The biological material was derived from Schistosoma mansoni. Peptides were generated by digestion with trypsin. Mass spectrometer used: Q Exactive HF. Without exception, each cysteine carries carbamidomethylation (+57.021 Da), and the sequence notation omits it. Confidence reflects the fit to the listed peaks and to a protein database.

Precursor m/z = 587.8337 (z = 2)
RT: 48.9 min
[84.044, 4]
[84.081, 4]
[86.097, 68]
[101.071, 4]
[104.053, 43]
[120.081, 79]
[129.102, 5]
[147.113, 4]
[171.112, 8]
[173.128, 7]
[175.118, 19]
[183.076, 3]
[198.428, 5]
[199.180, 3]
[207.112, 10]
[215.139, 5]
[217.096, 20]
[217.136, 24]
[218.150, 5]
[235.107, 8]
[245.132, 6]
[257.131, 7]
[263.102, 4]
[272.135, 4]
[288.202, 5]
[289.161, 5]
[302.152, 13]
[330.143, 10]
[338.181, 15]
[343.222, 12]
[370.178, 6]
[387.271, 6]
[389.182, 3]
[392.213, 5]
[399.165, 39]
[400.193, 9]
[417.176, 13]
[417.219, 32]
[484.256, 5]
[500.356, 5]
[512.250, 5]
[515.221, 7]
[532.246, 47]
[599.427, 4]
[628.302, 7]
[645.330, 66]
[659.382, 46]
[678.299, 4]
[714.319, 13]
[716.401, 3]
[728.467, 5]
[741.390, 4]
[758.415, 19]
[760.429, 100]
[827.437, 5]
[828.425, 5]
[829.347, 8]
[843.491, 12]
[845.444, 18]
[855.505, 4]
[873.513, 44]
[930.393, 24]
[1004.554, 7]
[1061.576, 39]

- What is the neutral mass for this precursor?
  (m/z − 1.00728) × 2 = 1173.653 Da.

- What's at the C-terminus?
  Arginine [R].

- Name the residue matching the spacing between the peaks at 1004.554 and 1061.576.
  Here the gap is 57.022, a match for glycine (G) with its residue mass of 57.021.

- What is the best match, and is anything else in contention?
  IGMLTGNTVIR
Probability: 0.99

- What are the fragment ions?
  760.429 [y7], 86.097 [Imm-L/I], 659.382 [y6], 873.513 [y8], 104.053 [Imm-M], 1061.576 [y10], 175.118 [y1], 302.152 [b3], 171.112 [b2], 1004.554 [y9], 387.271 [y3], 288.202 [y2], 855.505 [y8-H2O]

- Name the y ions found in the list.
  y1, y2, y3, y6, y7, y8, y9 and y10.

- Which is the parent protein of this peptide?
  Vesicle-fusing ATPase (G4VMW9), residues 164 to 174.

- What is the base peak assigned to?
  m/z 760.429 is assigned as y7, that is, the last 7 residues (TGNTVIR), charge 1+.

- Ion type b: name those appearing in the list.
  b2 and b3.